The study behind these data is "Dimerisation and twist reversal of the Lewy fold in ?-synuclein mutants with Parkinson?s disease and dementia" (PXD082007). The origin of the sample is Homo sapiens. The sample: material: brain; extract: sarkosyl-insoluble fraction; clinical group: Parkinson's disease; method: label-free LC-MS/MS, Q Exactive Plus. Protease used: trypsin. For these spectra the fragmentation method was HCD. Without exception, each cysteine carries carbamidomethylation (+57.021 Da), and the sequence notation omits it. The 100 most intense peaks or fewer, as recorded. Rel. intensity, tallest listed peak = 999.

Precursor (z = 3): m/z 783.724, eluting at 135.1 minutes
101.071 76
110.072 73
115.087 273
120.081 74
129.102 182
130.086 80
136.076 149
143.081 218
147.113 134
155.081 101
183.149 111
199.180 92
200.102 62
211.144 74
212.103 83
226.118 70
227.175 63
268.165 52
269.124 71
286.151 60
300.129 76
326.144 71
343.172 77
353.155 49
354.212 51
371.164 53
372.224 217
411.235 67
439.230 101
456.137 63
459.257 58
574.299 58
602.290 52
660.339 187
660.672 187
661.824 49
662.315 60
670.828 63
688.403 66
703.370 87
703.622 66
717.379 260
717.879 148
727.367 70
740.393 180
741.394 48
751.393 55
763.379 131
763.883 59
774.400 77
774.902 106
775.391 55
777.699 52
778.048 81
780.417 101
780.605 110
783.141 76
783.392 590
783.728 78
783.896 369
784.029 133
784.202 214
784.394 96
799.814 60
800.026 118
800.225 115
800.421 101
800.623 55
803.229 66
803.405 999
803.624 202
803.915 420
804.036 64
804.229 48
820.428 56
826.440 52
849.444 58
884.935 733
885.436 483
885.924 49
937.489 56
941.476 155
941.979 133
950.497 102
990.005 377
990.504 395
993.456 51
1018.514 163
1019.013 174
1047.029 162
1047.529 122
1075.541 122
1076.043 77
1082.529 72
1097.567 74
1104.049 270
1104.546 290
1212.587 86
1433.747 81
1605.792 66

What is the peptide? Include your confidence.
AAGGGGPLYGDGYGFRLPPSSPQK
Conf.: 0.99

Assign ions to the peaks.
imm Q at 101.071 | a2+ at 115.087 | imm F at 120.081 | y1-H2O+ at 129.102 | y1-NH3+ at 130.086 | imm Y at 136.076 | b2+ at 143.081 | y1+ at 147.113 | GP internal at 155.081 | PL-CO internal at 183.149 | b3+ at 200.102 | PL internal at 211.144 | GGP internal at 212.103 | PQ internal at 226.118 | GPL internal at 268.165 | GGGP internal at 269.124 | a6+ at 343.172 | b6-H2O+ at 353.155 | y3-H2O+ at 354.212 | b6+ at 371.164 | y3+ at 372.224 | y4+ at 459.257 | y13++ at 717.379 | y13++ isotope at 717.879 | y7+ at 740.393 | y7+ isotope at 741.394 | y14++ at 774.902 | parent-NH3+++ at 778.048 | parent+++ at 783.728 | y15++ at 803.405 | y16++ at 884.935 | y16++ isotope at 885.436 | y17++ at 941.476 | y17++ isotope at 941.979 | y18++ at 990.005 | y18++ isotope at 990.504 | y19++ at 1018.514 | y19++ isotope at 1019.013 | y20++ at 1047.029 | y20++ isotope at 1047.529 | y21++ at 1075.541 | y21++ isotope at 1076.043 | y22++ at 1104.049 | y22++ isotope at 1104.546 | y13+ at 1433.747 | y15+ at 1605.792

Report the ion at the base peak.
m/z 803.405 is y15++: the last 15 residues (GDGYGFRLPPSSPQK), charge 2+.

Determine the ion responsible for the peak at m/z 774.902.
That's y14++ at m/z 774.902, in other words the last 14 residues (DGYGFRLPPSSPQK), charge 2+.

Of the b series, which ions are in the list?
b2, b3 and b6.